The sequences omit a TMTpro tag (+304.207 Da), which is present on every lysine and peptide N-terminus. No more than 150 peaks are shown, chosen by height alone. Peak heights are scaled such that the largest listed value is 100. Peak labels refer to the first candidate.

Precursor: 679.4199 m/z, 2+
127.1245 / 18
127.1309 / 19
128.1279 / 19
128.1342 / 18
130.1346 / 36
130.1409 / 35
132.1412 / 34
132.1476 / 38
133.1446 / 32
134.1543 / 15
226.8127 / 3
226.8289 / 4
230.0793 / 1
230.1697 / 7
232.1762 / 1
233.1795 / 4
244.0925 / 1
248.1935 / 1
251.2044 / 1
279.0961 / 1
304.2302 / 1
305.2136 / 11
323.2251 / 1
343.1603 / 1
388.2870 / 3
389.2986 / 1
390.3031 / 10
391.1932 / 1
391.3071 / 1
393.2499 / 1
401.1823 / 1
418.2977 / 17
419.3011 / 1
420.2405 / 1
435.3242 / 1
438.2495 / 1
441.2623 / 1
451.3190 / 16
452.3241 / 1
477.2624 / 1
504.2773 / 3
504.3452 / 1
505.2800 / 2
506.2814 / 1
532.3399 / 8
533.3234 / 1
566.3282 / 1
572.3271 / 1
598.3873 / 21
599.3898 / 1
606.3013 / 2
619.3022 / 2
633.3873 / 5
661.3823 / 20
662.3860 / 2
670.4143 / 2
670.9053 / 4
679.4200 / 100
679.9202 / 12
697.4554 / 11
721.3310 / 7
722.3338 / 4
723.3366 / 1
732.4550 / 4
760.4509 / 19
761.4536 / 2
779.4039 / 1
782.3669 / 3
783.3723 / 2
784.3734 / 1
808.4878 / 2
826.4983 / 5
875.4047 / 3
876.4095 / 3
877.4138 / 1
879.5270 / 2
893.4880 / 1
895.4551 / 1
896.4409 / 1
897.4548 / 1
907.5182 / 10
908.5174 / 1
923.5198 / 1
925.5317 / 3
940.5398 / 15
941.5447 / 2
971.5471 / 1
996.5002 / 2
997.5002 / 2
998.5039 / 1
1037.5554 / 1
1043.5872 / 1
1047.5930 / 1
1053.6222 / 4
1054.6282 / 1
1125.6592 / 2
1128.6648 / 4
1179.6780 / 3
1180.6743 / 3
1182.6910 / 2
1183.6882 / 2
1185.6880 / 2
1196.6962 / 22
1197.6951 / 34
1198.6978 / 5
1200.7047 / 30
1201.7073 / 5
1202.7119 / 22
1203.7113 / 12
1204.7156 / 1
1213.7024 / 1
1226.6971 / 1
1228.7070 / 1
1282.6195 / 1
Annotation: 451.3190 -> y1+ +K, 598.3873 -> y2+ +F, 697.4554 -> y3+ +V, 826.4983 -> y4+ +E, 532.3399 -> b3+ +GAV, 661.3823 -> b4+ +E, 760.4509 -> b5+ +V, 907.5182 -> b6+ +F, 808.4878 -> y4-H2O+, 504.3452 -> a3+, 633.3873 -> a4+, 732.4550 -> a5+, 879.5270 -> a6+, 670.4143 -> precursor-H2O++, 670.9053 -> precursor-NH3++, 679.4200 -> precursor++, 305.2136 -> tag ion, 127.1245 -> tag reporter, 127.1309 -> tag reporter, 128.1279 -> tag reporter, 128.1342 -> tag reporter, 130.1346 -> tag reporter, 130.1409 -> tag reporter, 132.1412 -> tag reporter, 132.1476 -> tag reporter, 133.1446 -> tag reporter, 134.1543 -> tag reporter, 452.3241 -> y1+ isotope, 599.3898 -> y2+ isotope, 662.3860 -> b4+ isotope, 679.9202 -> precursor++ isotope, 761.4536 -> b5+ isotope, 908.5174 -> b6+ isotope
Peptide matches:
  GAVEVFK (medium)
Neutral mass: 1356.825 Da
Apparently also in the isolation window: DGEDPGYTLYDLSER [z=3] - 391.1932 -> y3+, 477.2624 -> b2+, 504.2773 -> y4+, 606.3013 -> b3+, 619.3022 -> y5+, 721.3310 -> b4+, 782.3669 -> y6+, 875.4047 -> b6+, 895.4551 -> y7+, 996.5002 -> y8+

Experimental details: Sampled organism(s): Bdellovibrio bacteriovorus HD100. Experimental condition: strain: HD100 and K-12 MG1655; material: cell pellet; genotype: wild type; medium: Ca/HEPES buffer. Proteins were proteolysed with trypsin. What were the spectra measured on? Orbitrap Fusion Lumos.